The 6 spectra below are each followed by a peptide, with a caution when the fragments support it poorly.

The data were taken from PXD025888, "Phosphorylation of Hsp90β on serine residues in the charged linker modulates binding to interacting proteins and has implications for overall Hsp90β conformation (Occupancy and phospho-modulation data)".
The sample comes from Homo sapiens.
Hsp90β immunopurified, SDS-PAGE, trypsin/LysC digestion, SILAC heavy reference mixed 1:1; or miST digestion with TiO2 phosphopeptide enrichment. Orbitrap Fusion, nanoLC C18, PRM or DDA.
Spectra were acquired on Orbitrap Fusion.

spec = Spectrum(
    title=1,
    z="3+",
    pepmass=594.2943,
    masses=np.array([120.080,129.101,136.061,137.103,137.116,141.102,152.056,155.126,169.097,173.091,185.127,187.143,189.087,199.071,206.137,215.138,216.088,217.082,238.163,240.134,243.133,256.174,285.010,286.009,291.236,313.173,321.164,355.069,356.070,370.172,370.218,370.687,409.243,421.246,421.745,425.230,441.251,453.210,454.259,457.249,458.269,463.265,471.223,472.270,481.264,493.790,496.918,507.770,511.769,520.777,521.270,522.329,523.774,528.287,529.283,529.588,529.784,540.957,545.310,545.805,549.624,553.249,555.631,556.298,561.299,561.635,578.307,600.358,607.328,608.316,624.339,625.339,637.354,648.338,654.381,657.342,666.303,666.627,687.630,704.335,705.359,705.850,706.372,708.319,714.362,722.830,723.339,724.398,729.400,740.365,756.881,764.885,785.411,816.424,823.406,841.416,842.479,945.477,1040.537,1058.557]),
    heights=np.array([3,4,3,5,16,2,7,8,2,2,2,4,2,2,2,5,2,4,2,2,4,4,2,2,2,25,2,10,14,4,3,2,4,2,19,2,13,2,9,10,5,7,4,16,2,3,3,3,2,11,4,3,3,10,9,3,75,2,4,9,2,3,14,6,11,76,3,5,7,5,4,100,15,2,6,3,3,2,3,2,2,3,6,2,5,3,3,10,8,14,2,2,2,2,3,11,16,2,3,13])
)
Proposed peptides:
#1 LER[Label:13C(6)15N(4)]LDS[Phospho]K[Label:13C(6)15N(2)]TDPASNTK[Label:13C(6)15N(2)], probability 0.99
Assigned peaks: 625.339: y6 | 561.635: p-H3PO4^3 | 529.784: b9-H3PO4^2 | 313.173: y6^2 | 421.745: b7-H3PO4^2 | 137.116: y1-H2O | 842.479: b7-H3PO4 | 472.270: b8-H3PO4^2 | 637.354: b5 | 740.365: y7 | 1058.557: b9-H3PO4 | 841.416: y8 | 457.249: y4 | 528.287: y5 | 155.126: y1 | 607.328: y6-H2O | 706.372: b6-H3PO4 | 608.316: y6-NH3 | 215.138: a2 | 714.362: b13-H3PO4^2 | 409.243: b3 | 471.223: PASNT internal | 256.174: y2 | 217.082: TD internal | 370.172: PASN internal | 243.133: b2 | 522.329: b4 | 523.774: y10-H3PO4^2 | 723.339: y7-NH3 | 823.406: y8-H2O | 578.307: b10-H3PO4^2 | 657.342: b12-H3PO4^2 | 370.218: y3 | 370.687: y7^2 | 141.102: PA-CO internal | 764.885: b14-H3PO4^2 | 238.163: y2-H2O | 785.411: y14-H3PO4^2 | 199.071: TD-H2O internal | 189.087: TD-CO internal | 169.097: PA internal

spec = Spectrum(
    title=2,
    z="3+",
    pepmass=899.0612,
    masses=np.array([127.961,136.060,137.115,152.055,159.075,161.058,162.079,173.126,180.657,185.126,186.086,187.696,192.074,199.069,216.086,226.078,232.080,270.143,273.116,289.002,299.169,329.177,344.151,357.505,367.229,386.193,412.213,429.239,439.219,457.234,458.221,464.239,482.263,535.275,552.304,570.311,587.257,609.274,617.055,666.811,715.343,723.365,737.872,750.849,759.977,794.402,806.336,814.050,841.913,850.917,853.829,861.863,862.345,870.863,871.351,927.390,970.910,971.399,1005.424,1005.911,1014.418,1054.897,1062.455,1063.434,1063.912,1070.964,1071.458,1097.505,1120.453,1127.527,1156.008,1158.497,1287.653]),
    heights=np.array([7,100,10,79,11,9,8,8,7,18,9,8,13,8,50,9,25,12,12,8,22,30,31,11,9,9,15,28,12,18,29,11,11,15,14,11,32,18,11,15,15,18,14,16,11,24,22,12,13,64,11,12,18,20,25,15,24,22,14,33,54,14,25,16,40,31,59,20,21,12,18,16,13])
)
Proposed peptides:
#1 ASQGLLSSIENSES[Phospho]DSSEAK[Label:13C(6)15N(2)]EEGSR[Label:13C(6)15N(4)], probability 0.45
#2 ASQGLLSSIENS[Phospho]ESDSSEAK[Label:13C(6)15N(2)]EEGSR[Label:13C(6)15N(4)], probability 0.45
Positional isomers that this scan does not fully resolve.
Assigned peaks (best match): 1071.458: y20-H3PO4^2 13C | 1014.418: y19-H3PO4^2 | 587.257: y5 | 1070.964: y20-H3PO4^2 | 344.151: b4 | 329.177: y3 | 458.221: y4 | 429.239: a5 | 871.351: y16-H3PO4^2 13C | 794.402: y7 | 970.910: y18-H3PO4^2 | 971.399: y18-H3PO4^2 13C | 806.336: y15-H3PO4^2 | 299.169: QGL internal | 870.863: y16-H3PO4^2 | 1097.505: y10 | 1156.008: y22-H3PO4^2 | 185.126: y1 | 723.365: y6 | 457.234: b5 | 927.390: y17-H3PO4^2 | 1054.897: y19-NH3^2 | 552.304: b6-H2O | 273.116: SQG internal | 439.219: b5-H2O | 159.075: b2 | 570.311: b6 | 386.193: SQGL internal

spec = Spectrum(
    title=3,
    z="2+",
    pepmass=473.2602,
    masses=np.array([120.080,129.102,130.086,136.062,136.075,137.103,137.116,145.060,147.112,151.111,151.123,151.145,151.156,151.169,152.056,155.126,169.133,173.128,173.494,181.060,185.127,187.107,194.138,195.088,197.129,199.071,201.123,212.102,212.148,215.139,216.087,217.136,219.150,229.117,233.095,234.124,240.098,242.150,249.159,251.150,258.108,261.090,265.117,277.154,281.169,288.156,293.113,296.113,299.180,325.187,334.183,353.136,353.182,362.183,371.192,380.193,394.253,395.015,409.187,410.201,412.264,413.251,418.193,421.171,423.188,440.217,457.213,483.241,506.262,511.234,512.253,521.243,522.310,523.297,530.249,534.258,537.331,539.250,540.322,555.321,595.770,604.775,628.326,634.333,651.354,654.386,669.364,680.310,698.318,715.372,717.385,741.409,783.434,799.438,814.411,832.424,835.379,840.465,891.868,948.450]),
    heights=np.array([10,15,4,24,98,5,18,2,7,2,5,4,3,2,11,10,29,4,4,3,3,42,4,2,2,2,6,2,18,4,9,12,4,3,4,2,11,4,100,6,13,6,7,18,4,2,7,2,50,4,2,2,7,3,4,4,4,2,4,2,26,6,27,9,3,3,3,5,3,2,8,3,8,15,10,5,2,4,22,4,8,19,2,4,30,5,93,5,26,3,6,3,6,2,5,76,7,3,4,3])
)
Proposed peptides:
#1 LYEQLSGK[Label:13C(6)15N(2)], probability 0.99
Assigned peaks: 249.159: a2 | 136.075: imm Y | 669.364: y6 | 832.424: y7 | 299.180: y3 | 651.354: y6-H2O | 412.264: y4 | 540.322: y5 | 277.154: b2 | 212.148: y2 | 137.116: y1-H2O | 523.297: y5-NH3 | 258.108: EQ internal | 240.098: EQ-H2O internal | 155.126: y1 | 421.171: YEQ internal | 522.310: y5-H2O | 265.117: YE-CO internal | 293.113: YE internal | 353.182: EQL-H2O internal | 201.123: LS internal | 814.411: y7-H2O | 534.258: b4 | 194.138: y2-H2O | 371.192: EQL internal | 394.253: y4-H2O | 242.150: QL internal | 173.128: LS-CO internal | 281.169: y3-H2O | 506.262: a4 | 145.060: SG internal

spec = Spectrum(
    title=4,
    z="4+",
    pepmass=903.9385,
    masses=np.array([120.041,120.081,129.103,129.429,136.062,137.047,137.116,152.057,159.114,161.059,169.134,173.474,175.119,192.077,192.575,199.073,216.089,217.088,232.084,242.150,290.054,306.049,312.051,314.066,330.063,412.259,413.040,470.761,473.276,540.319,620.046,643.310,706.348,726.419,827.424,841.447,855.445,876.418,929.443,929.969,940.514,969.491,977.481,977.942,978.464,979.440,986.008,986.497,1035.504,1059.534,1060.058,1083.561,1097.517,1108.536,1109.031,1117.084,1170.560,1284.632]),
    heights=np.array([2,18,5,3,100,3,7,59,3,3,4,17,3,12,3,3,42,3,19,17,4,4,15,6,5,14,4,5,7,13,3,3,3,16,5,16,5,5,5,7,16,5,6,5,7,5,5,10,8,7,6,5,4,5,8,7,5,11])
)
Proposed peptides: no confident match

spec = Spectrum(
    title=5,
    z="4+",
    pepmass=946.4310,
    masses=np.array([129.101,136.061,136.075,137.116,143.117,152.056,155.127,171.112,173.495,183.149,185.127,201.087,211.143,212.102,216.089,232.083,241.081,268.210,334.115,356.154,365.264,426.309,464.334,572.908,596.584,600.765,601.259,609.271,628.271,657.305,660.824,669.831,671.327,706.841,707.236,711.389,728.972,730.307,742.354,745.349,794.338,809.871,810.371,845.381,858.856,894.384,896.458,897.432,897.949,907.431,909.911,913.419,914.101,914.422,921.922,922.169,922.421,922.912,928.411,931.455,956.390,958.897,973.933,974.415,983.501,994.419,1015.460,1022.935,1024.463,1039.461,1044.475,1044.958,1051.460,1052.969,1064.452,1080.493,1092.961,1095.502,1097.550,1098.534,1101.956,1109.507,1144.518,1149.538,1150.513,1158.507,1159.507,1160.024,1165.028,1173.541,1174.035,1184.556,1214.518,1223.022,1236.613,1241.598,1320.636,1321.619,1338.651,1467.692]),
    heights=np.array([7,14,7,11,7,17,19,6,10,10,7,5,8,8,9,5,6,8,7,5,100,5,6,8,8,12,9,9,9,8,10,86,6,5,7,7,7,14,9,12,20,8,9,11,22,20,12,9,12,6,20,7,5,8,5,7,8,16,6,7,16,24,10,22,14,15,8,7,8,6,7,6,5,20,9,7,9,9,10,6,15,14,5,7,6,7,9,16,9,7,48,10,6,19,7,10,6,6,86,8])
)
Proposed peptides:
#1 R[Label:13C(6)15N(4)]S[Phospho]GNSDSIER[Label:13C(6)15N(4)]DAAQEAEAGTGLEPGSNSGQC[Carbamidomethyl]SVPLK[Label:13C(6)15N(2)], probability 0.60
#2 R[Label:13C(6)15N(4)]SGNS[Phospho]DSIER[Label:13C(6)15N(4)]DAAQEAEAGTGLEPGSNSGQC[Carbamidomethyl]SVPLK[Label:13C(6)15N(2)], probability 0.30
#3 R[Label:13C(6)15N(4)]SGNSDS[Phospho]IER[Label:13C(6)15N(4)]DAAQEAEAGTGLEPGSNSGQC[Carbamidomethyl]SVPLK[Label:13C(6)15N(2)], probability 0.05
Positional isomers that this scan does not fully resolve.
Assigned peaks (best match): 365.264: y3 | 1338.651: y13 | 669.831: y13^2 | 1174.035: b23-H3PO4^2 | 958.897: b17^2 | 858.856: b15^2 | 1052.969: b21-H3PO4^2 | 909.911: b17-H3PO4^2 | 794.338: b14^2 | 894.384: b16^2 | 155.127: y1 | 1223.022: b23^2 | 1101.956: b21^2 | 994.419: b18^2 | 1109.507: b22-H3PO4^2 | 983.501: y9 | 730.307: b13^2 | 745.349: b14-H3PO4^2 | 137.116: y1-H2O | 845.381: b16-H3PO4^2 | 183.149: PL-CO internal | 973.933: b19-H3PO4^2 | 1097.550: y10 | 660.824: y13-H2O^2 | 1241.598: y12 | 810.371: b15-H3PO4^2 13C | 1092.961: b21-H2O^2 | 1064.452: b20-H2O^2 | 1024.463: b20-H3PO4^2 | 572.908: b15^3 | 922.421: p-H3PO4^4 13C2 | 1467.692: y14 | 596.584: b16^3 | 211.143: PL internal | 809.871: b15-H3PO4^2 | 268.210: y2 | 143.117: GL-CO internal | 922.169: p-H3PO4^4 13C | 1158.507: b22^2 | 711.389: y6 | 334.115: b2 | 1022.935: b19^2 | 707.236: b6 | 1214.518: b23-NH3^2 | 1320.636: y13-H2O | 171.112: GL internal | 464.334: y4 | 1321.619: y13-NH3 | 201.087: EA internal | 356.154: PGSN internal | 921.922: p-H3PO4^4

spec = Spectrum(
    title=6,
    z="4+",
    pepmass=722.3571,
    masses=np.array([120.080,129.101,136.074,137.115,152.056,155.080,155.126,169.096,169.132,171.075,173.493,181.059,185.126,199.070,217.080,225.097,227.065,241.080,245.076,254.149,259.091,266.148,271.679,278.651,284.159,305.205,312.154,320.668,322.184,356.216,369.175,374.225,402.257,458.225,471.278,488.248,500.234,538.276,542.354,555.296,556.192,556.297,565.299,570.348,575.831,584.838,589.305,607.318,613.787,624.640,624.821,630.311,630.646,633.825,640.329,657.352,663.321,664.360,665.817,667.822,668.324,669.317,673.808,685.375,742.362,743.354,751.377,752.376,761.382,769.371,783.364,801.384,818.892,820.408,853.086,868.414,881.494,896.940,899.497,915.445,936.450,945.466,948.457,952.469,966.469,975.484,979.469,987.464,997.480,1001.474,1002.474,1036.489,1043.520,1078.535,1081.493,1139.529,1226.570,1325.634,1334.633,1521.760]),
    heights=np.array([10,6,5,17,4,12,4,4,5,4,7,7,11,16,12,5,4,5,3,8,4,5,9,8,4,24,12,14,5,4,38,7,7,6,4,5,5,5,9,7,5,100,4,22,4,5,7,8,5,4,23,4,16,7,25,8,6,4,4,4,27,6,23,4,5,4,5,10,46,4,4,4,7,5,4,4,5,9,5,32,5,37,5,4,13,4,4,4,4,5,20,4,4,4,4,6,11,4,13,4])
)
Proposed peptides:
#1 ESIPAK[Label:13C(6)15N(2)]S[Phospho]PVPGVDPVVSHSPFDPHHR[Label:13C(6)15N(4)], probability 0.95
#2 ES[Phospho]IPAK[Label:13C(6)15N(2)]SPVPGVDPVVSHSPFDPHHR[Label:13C(6)15N(4)], probability 0.05
Positional isomers that this scan does not fully resolve.
Assigned peaks (best match): 556.297: y4 | 761.382: y13^2 | 369.175: PGVD internal | 945.466: y17^2 | 915.445: y7 | 668.324: PAK[Label:13C(6)15N(2)]S[Phospho]PV internal | 305.205: PAK[Label:13C(6)15N(2)] internal | 1002.474: y8 | 630.646: y17^3 | 199.070: b2-H2O | 217.080: b2 | 155.080: PG internal | 312.154: b3-H2O | 185.126: y1 | 1226.570: y10 | 120.080: imm F | 752.376: y13-H2O^2 | 896.940: y16^2 | 254.149: VPG internal | 607.318: PVVSHS internal | 278.651: y4^2 | 818.892: y14^2 | 669.317: PAK[Label:13C(6)15N(2)]S[Phospho]PV internal 13C | 1139.529: y9 | 458.225: y7^2 | 663.321: y11^2 | 936.450: y17-H2O^2 | 225.097: SH internal | 899.497: b9-H3PO4 | 500.234: K[Label:13C(6)15N(2)]S[Phospho]PV internal | 322.184: y2 | 613.787: y10^2 | 1043.520: y19^2 | 997.480: b9 | 1521.760: y13 | 1325.634: y11 | 169.096: PA internal | 979.469: b9-H2O | 565.299: PVPGVD internal | 853.086: y23^3